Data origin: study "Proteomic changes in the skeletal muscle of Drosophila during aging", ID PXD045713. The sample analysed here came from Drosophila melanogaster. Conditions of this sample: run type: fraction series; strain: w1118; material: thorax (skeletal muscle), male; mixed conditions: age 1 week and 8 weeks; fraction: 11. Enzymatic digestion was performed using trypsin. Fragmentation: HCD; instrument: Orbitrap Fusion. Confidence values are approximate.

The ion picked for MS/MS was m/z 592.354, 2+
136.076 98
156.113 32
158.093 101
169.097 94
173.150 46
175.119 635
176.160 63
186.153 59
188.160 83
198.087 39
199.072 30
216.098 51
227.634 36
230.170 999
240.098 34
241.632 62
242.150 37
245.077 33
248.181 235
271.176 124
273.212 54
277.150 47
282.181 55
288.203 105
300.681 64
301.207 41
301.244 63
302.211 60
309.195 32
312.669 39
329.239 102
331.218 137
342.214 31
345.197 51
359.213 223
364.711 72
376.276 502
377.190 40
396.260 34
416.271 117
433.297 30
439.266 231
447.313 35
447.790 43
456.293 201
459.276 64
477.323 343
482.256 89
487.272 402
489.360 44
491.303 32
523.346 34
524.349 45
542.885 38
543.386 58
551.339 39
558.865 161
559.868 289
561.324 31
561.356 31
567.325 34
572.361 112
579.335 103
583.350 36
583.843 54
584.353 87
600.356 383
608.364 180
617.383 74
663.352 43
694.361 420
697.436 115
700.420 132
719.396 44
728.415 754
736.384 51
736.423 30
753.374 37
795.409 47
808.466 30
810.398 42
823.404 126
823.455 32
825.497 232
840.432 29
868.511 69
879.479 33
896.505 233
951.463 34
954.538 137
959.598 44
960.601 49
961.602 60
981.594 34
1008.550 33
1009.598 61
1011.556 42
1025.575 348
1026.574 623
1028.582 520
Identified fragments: 158.093 [y1-NH3]; 175.119 [y1]; 230.170 [cleaved tag]; 271.176 [y2-NH3]; 282.181 [internal-PAL]; 288.203 [y2]; 331.218 [a1]; 342.214 [y3-NH3]; 359.213 [b1]; 439.266 [y4-NH3]; 456.293 [y4]; 459.276 [a2]; 487.272 [b2]; 567.325 [y5-NH3]; 572.361 [a3]; 583.350 [prec-H2O^2]; 583.843 [prec-NH3^2]; 584.353 [y5]; 600.356 [b3]; 697.436 [y6]; 700.420 [a4]; 728.415 [b4]; 808.466 [y7-NH3]; 825.497 [y7]; 868.511 [a6]; 879.479 [b6-NH3]; 896.505 [b6]; 981.594 [a7]; 1009.598 [b7]
Ranking:
  (tmt)-EQLQPALR (99%)
Formula: C49[13C]4H91N14[15N]O15
Bond coverage: 6 of 7
Measured neutral mass: 1182.693 Da
Residues whose order the peaks leave open: P5-A6